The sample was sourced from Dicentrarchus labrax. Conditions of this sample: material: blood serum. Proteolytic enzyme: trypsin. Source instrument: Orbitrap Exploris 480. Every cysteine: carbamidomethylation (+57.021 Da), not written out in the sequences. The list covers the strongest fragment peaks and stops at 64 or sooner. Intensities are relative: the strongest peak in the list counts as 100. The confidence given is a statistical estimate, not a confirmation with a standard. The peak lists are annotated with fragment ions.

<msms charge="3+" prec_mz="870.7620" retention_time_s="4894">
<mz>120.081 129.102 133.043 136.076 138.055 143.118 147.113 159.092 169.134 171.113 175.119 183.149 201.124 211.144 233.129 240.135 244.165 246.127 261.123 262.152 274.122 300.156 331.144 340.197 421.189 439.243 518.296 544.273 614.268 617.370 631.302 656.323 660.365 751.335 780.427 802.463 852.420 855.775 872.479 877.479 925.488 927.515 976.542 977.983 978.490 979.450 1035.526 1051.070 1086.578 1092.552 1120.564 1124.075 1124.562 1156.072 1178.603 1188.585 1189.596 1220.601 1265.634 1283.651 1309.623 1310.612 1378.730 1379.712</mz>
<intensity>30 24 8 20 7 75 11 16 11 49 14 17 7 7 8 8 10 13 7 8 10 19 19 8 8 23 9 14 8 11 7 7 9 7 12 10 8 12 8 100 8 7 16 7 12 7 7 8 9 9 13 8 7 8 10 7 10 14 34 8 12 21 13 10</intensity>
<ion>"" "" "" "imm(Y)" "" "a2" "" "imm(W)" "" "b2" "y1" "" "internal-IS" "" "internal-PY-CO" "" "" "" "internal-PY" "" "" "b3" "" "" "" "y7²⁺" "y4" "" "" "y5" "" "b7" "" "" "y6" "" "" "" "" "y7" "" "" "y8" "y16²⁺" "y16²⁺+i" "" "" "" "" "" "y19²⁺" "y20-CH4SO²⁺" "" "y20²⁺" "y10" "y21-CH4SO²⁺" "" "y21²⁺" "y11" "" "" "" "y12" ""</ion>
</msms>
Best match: AVEAGDIWM[+15.9949]DKISSDVPYVETLR
Match probability: 99%
Formula: C115H180N28O39S
Theoretical neutral mass: 2609.2683 Da
Precursor error: -1.6 ppm
Bond coverage: 13 of 22
Precursor neutral mass: 2609.264 Da